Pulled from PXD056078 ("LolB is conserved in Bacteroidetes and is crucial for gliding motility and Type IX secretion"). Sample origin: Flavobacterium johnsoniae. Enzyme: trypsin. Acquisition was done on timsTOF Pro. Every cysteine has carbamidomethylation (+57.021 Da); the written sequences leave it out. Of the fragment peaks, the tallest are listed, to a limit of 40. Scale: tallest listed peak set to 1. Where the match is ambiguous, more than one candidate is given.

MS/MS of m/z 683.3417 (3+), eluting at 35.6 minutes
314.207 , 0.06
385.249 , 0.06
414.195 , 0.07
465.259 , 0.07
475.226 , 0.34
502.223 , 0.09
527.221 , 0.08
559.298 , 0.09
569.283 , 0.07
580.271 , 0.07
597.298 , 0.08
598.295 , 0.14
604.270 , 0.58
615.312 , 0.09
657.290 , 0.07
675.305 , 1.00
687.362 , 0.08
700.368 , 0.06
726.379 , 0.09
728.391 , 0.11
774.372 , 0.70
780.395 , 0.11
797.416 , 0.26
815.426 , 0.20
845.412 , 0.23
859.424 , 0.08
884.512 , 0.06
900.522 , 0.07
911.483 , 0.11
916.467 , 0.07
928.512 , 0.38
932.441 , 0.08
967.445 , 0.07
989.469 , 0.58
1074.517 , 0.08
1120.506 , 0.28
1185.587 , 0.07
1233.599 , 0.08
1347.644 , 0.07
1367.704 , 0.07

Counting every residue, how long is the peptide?
It has 21 residues.

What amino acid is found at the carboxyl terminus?
R, that is, arginine.

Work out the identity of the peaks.
| m/z | ion |
|---|---|
| 475.23 | y4 |
| 604.27 | y5 +E |
| 675.31 | y6 +A |
| 774.37 | y7 +V |
| 845.41 | y8 +A |
| 932.44 | y9 +S |
| 989.47 | y10 +G |
| 1120.51 | y11 +M |
| 1233.60 | y12 +I |
| 314.21 | b3 +TVL |
| 385.25 | b4 +A |
| 815.43 | b9 |
| 928.51 | b10 +I |
| 657.29 | y6-H2O |
| 726.38 | b8-H2O |
| 797.42 | b9-H2O |
| 911.48 | b10-NH3 |
| 1185.59 | b13-H2O |
| 900.52 | a10 |

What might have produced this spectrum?
TVLANSGTAIMGSAVAEGENR
Estimated probability: 0.99

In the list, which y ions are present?
y4, y5, y6, y7, y8, y9, y10, y11 and y12.

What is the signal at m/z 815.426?
The peak at m/z 815.426 is b9: the first 9 residues (TVLANSGTA), charge 1+.

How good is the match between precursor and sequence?
The expected m/z is 683.3407, making the error +1.4 ppm.

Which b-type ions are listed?
b3, b4, b9 and b10.